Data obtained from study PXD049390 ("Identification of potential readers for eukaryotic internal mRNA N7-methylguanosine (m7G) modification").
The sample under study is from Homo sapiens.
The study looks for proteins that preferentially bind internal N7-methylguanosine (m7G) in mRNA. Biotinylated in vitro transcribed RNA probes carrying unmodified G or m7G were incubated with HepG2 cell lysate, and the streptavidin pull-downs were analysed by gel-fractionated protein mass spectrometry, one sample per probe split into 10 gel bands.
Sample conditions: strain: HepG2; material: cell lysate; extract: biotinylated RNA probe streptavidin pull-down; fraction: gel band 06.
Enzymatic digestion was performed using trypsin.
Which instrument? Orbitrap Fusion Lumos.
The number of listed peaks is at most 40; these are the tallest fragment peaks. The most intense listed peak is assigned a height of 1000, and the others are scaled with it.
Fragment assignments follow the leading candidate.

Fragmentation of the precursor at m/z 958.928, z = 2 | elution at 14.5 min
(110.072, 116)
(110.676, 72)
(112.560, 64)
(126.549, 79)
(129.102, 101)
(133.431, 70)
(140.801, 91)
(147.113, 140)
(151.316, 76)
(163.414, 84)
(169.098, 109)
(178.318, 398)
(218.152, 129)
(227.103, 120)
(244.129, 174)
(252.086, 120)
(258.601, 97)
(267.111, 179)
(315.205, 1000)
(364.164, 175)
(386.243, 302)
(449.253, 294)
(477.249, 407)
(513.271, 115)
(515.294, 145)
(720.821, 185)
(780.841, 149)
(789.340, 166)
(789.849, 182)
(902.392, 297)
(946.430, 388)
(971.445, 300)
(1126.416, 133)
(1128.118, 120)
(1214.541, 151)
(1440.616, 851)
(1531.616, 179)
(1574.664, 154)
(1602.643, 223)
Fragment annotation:
mz,ion
147.11,y1
218.15,y2
315.21,y3
386.24,y4
515.29,y5
971.45,y9
1214.54,y12
1440.62,y14
720.82,y14(2+)
789.34,y15(2+)
902.39,y17(2+)
477.25,b4
946.43,b9
1531.62,b14
1602.64,b15
129.10,y1-H2O
780.84,y15-NH3(2+)
449.25,a4
1574.66,a15
169.10,int. AP
227.10,int. PE
267.11,int. EH
364.16,int. PEH
110.07,Imm-H
Leading candidate: LPEHPEGGEPEDDEAPAK
ID confidence: 99%
Next best: nothing close
Calculated mass: 1915.8436 Da; Intensity explained: 77%; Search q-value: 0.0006; Measured neutral mass: 1915.841 Da